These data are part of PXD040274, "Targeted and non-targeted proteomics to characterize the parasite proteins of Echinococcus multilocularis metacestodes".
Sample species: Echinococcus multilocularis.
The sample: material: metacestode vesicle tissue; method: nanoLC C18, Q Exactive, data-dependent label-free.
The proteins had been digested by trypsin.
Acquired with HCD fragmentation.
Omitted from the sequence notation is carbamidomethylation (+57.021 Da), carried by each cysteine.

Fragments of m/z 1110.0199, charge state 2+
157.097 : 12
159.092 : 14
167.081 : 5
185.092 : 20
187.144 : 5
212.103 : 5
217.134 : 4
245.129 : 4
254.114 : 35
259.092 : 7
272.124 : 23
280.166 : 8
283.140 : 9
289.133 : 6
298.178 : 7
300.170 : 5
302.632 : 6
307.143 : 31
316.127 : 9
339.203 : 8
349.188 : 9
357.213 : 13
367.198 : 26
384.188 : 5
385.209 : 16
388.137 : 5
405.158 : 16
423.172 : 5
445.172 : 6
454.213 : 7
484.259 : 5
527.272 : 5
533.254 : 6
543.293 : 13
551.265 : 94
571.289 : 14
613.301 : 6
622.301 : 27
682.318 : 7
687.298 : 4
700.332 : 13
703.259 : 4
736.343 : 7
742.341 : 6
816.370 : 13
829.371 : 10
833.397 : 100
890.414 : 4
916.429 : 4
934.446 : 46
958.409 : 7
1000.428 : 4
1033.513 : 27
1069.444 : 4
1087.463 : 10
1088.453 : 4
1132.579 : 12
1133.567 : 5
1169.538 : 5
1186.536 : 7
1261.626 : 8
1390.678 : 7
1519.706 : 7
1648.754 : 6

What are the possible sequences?
SPSLWEEEEVVTPNAPFCK (confidence 0.99)

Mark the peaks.
833.397 y7
551.265 y4
934.446 y8
254.114 b3-H2O
307.143 y2
622.301 y5
1033.513 y9
367.198 b4-H2O
272.124 b3
185.092 b2
385.209 b4
405.158 PFC internal
159.092 imm W
571.289 b5
700.332 b6
357.213 a4
816.370 y7-NH3
543.293 a5
157.097 a2
1132.579 y10
829.371 b7
1087.463 b9
283.140 PNA internal
316.127 WE internal
1261.626 y11
280.166 PSL-H2O internal
1390.678 y12
736.343 y6
454.213 y3
1519.706 y13
682.318 b6-H2O
1186.536 b10
259.092 EE internal
958.409 b8
298.178 PSL internal
533.254 y4-H2O
445.172 WEE internal
742.341 PSLWEE internal
289.133 y2-H2O
613.301 PSLWE internal
1648.754 y14
388.137 EEE internal
484.259 PSLW internal
300.170 LW internal
167.081 b2-H2O
212.103 PN internal
384.188 TPNA internal
245.129 PF internal
916.429 y8-H2O
217.134 PF-CO internal
1069.444 b9-H2O

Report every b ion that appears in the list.
b2, b3, b4, b5, b6, b7, b8, b9 and b10.

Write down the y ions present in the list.
y2, y3, y4, y5, y6, y7, y8, y9, y10, y11, y12, y13 and y14.

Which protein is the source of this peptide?
phosphoenolpyruvate carboxykinase (GTP) (I3NX80), residues 2 to 20 (not unique: other genes encoding it, 1).